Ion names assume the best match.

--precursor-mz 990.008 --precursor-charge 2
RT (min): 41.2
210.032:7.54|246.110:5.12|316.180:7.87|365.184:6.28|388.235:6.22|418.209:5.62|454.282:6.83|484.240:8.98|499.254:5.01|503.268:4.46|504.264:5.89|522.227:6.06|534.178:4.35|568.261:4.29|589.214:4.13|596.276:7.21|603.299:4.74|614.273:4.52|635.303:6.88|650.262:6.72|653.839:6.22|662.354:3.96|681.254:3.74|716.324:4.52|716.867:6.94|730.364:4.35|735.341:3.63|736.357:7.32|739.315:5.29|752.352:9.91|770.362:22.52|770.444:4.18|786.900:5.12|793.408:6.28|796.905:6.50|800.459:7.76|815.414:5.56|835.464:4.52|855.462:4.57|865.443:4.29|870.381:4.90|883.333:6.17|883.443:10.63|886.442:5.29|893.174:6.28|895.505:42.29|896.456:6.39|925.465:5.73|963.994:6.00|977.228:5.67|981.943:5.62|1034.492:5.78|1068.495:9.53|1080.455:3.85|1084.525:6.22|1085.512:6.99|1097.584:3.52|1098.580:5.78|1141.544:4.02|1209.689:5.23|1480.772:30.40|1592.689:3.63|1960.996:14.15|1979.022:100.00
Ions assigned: 388.235 y3 | 499.254 b5 | 596.276 b6-H2O | 614.273 b6 | 752.352 b8-H2O | 770.362 b8 | 865.443 b9-H2O | 883.443 b9 | 895.505 y8 | 1084.525 b11 | 1480.772 y14 | 1979.022 precursor
Peptide: LAEGQN[Deamidated]GVISNPPVVDNVR (about even)
Precursor neutral mass: 1978.001 Da

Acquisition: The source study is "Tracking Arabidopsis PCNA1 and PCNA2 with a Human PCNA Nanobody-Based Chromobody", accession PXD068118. Sample: Arabidopsis thaliana. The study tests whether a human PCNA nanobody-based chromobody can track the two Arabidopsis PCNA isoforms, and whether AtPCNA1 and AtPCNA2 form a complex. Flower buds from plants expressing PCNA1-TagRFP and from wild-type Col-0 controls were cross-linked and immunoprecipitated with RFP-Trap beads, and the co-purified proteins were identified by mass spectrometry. Sample conditions: material: flower buds; genotype: pPCNA1-PCNA1-TagRFP expressing; treatment: pull-down with RFP-Trap; extract: formaldehyde cross-linked RFP-Trap immunoprecipitate. The proteins had been digested by trypsin. The mass spectrometer used for acquisition was timsTOF Pro 2.